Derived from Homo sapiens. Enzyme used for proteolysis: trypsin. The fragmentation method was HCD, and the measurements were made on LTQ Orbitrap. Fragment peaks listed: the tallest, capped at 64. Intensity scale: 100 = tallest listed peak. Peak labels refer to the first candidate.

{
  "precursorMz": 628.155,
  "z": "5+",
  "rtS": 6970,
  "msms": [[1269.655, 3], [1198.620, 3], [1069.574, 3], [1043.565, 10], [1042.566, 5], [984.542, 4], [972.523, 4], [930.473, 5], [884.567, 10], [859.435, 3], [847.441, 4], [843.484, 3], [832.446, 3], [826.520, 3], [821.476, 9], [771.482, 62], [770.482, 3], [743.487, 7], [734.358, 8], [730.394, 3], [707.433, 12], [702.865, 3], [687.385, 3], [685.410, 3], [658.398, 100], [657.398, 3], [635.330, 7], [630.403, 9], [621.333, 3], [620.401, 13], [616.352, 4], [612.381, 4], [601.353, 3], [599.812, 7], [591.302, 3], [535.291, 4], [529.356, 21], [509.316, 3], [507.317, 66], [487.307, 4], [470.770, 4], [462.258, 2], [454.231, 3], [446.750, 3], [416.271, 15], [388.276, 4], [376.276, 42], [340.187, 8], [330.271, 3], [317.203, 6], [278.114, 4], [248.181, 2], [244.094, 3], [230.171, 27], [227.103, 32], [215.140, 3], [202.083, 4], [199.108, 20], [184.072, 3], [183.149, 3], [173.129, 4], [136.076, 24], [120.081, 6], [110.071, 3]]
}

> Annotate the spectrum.
136.076 = Y immonium; 184.072 = int(NS-H2O); 199.108 = int(PE-CO); 202.083 = int(NS); 227.103 = int(PE); 230.171 = intact tag; 244.094 = int(NE); 278.114 = int(YN); 317.203 = b1; 340.187 = int(IPE); 376.276 = y1; 388.276 = a2; 416.271 = b2; 454.231 = int(PELN); 487.307 = int(EK[TMT6plex]); 507.317 = y2; 529.356 = b3; 601.353 = int(NEK[TMT6plex]); 616.352 = int(EK[TMT6plex]E); 620.401 = y3; 630.403 = a4; 658.398 = b4; 687.385 = int(K[TMT6plex]EEA); 707.433 = y4; 730.394 = int(NEK[TMT6plex]E); 743.487 = a5; 771.482 = b5; 821.476 = y5; 884.567 = b6; 984.542 = y6; 1069.574 = y14-H2O^2+

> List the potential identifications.
[TMT6plex]-SVLELIPELNEK[TMT6plex]EEAYNSLMK[TMT6plex]
Assignment confidence: high

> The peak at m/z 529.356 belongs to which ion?
The peak at m/z 529.356 comes from b3, that is, the first 3 residues (SVL), charge 1+.

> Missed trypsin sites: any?
1 missed, following K12.

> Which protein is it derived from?
Leucine-rich PPR motif-containing protein, mitochondrial (LRPPRC, P42704), residues 1306 to 1326.

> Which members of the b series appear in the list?
b1, b2, b3, b4, b5 and b6.